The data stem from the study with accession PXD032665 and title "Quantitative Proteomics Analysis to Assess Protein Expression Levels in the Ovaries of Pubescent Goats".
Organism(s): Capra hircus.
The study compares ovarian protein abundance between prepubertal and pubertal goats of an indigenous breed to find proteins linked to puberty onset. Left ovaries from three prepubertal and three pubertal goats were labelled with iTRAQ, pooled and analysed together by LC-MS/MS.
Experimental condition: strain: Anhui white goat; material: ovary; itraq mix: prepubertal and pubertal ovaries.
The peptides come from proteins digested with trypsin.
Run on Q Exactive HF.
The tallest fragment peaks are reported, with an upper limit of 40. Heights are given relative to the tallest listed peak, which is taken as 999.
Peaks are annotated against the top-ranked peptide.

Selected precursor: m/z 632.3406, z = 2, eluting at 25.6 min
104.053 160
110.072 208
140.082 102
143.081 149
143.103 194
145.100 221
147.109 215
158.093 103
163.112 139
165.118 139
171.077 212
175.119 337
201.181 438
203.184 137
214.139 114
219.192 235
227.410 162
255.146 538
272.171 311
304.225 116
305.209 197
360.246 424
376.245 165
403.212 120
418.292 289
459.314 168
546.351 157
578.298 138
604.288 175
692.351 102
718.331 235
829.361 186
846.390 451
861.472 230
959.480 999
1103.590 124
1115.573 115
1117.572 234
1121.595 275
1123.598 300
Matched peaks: y1 = 175.119, y2 = 272.171, y3 = 403.212, y5 = 604.288, y6 = 718.331, y7 = 846.390, b1 = 418.292, b2 = 546.351, b5 = 861.472, y1-NH3 = 158.093, y2-NH3 = 255.146, y7-NH3 = 829.361, Imm-M = 104.053
Top hit: (itraq8)-IQNSNMPR
Estimated confidence: 99%
Other possibilities: none close
Molecular formula: C45[13C]7H90N17[15N]O16S
Calculated monoisotopic mass: 1262.6708 Da
Explained intensity: 35%
Bond coverage: 6 of 7
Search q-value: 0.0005
Taxon: Capra hircus
Measured neutral mass: 1262.667 Da
Order not fixed by the main ion series: S4-N5